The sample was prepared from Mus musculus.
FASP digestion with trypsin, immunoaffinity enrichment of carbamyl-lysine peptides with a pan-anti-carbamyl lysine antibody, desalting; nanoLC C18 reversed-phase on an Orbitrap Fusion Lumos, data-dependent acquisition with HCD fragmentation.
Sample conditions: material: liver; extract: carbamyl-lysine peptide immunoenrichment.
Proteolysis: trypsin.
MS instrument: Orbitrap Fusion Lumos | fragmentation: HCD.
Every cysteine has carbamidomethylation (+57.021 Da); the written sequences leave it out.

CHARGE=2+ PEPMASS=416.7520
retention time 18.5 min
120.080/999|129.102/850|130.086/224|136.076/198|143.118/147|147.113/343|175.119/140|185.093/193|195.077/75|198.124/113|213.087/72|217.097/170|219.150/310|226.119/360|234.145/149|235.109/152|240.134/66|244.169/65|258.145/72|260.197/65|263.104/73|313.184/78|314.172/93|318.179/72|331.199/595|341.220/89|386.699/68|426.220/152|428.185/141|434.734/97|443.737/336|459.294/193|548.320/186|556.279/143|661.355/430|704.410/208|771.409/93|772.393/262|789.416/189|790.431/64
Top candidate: KEIAMIK
Assignment confidence: 0.90
Modifications: none; Molecular formula: C37H69N9O10S; Error: +0.8 ppm; Explained intensity: 24%; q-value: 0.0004; Organism: Mus musculus; Precursor neutral mass: 831.489 Da
Identified fragments:
120.080/999 ?|129.102/850 y1-H2O|130.086/224 y1-NH3|136.076/198 ?|143.118/147 ?|147.113/343 y1|175.119/140 ?|185.093/193 ?|195.077/75 ?|198.124/113 ?|213.087/72 ?|217.097/170 ?|219.150/310 ?|226.119/360 ?|234.145/149 ?|235.109/152 ?|240.134/66 b2-H2O|244.169/65 ?|258.145/72 b2|260.197/65 y2|263.104/73 ?|313.184/78 ?|314.172/93 ?|318.179/72 ?|331.199/595 ?|341.220/89 ?|386.699/68 ?|426.220/152 ?|428.185/141 ?|434.734/97 ?|443.737/336 ?|459.294/193 ?|548.320/186 ?|556.279/143 b5-NH3|661.355/430 ?|704.410/208 y6|771.409/93 ?|772.393/262 ?|789.416/189 ?|790.431/64 ?
Another precursor seems to contribute: VFDPQSDKPSK, charge 3, m/z 416.55; its peaks: y2 234.15, y3 331.20, y4 459.29, y6 661.36, y7 789.42